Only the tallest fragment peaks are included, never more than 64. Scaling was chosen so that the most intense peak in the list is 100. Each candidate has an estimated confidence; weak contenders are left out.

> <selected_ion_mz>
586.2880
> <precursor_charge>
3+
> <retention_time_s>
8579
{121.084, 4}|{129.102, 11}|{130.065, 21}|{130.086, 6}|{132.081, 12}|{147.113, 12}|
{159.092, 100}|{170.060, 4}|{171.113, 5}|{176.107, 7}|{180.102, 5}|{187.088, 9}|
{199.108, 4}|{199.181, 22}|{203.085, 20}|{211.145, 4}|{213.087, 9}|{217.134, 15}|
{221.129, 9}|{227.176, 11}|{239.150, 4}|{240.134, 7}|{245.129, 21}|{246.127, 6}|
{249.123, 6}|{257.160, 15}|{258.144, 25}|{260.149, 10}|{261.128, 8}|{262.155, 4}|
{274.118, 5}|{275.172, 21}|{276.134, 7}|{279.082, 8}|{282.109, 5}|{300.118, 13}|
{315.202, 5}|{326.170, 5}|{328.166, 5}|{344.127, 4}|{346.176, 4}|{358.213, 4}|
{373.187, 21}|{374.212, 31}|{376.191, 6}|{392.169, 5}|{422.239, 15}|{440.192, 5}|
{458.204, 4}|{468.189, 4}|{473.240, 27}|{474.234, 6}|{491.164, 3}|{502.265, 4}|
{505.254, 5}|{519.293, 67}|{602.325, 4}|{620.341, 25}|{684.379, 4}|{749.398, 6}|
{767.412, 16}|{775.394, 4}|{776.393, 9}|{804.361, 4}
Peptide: LLM(+15.99)MPDSWFTPFQK
Match probability: 0.80
Other contenders: LLMM(+15.99)PDSWFTPFQK 0.20
Localization is not certain.
Neutral mass: 1755.842 Da
Interpreted peaks for the leading candidate: [(129.102, "y1-H2O"), (130.086, "y1-NH3"), (147.113, "y1"), (159.092, "imm(W)"), (171.113, "internal TP-CO"), (199.108, "internal TP"), (199.181, "a2"), (213.087, "internal PD"), (217.134, "internal PF-CO"), (221.129, "internal FT-CO"), (227.176, "b2"), (245.129, "internal PF"), (249.123, "internal FT"), (257.160, "y2-H2O"), (258.144, "y2-NH3"), (260.149, "y4++"), (261.128, "internal LM(+15.99)"), (274.118, "internal SW"), (275.172, "y2"), (276.134, "internal FQ"), (279.082, "internal M(+15.99)M"), (282.109, "internal PDS-H2O"), (300.118, "internal PDS"), (328.166, "internal FTP-H2O"), (344.127, "internal MPD"), (346.176, "internal FTP"), (373.187, "internal PFQ"), (374.212, "b3"), (392.169, "internal LM(+15.99)M"), (422.239, "y3"), (474.234, "internal TPFQ"), (491.164, "internal M(+15.99)MPD"), (502.265, "y4-NH3"), (505.254, "b4"), (519.293, "y4"), (602.325, "y5-H2O"), (620.341, "y5"), (749.398, "y6-H2O"), (767.412, "y6"), (804.361, "b7")]

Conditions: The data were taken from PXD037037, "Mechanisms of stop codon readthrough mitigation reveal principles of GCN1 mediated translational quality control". The study's record names Caenorhabditis elegans and Homo sapiens. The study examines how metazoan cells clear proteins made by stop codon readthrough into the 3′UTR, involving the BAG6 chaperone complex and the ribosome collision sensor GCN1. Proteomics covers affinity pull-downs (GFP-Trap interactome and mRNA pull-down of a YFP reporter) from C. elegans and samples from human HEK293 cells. Enzymatic digestion was performed using trypsin. Instrument: Q Exactive HF (fragmentation by HCD).